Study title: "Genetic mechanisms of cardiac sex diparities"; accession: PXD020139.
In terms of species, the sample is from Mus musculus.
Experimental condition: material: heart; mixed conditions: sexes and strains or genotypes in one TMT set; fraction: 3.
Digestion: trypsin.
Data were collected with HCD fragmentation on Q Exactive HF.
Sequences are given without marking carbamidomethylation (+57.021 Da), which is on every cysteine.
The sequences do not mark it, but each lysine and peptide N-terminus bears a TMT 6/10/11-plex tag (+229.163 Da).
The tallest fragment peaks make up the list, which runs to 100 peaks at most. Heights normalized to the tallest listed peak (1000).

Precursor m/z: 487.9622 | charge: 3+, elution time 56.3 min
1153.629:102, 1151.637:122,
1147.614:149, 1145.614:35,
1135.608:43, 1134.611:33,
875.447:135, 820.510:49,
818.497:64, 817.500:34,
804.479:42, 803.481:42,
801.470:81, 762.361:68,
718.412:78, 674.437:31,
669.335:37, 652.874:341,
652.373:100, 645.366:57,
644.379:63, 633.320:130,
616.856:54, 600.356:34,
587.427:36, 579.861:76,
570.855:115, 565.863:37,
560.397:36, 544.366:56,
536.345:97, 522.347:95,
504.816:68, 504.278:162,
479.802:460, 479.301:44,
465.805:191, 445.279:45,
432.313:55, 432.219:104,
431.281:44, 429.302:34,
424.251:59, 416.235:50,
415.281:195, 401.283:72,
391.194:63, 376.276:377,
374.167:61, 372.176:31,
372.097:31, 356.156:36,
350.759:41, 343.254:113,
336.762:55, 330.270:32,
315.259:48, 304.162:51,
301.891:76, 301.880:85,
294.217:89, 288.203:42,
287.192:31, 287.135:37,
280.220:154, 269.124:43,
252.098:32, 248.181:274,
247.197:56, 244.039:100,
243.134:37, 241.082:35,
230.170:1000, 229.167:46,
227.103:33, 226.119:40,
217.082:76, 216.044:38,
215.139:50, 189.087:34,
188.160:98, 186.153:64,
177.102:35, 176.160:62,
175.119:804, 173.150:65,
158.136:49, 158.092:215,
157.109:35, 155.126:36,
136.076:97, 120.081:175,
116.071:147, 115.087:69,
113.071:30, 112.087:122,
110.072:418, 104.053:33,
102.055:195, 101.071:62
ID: KIEESIER - 80%; or KIEEISER - 20%
The peaks leave doubt about the order of one residue pair.
Annotation, taking the likeliest candidate: 102.06 -> imm(E), 112.09 -> imm(R-NH3), 157.11 -> y1-H2O, 158.09 -> y1-NH3, 175.12 -> y1, 230.17 -> intact tag, 287.14 -> y2-NH3, 294.22 -> b1^2+, 304.16 -> y2, 350.76 -> b2^2+, 372.18 -> IEE internal, 415.28 -> b3^2+, 479.80 -> b4^2+, 504.28 -> y4, 570.86 -> b6-H2O^2+, 579.86 -> b6^2+, 587.43 -> b1, 633.32 -> y5, 644.38 -> b7^2+, 762.36 -> y6, 875.45 -> y7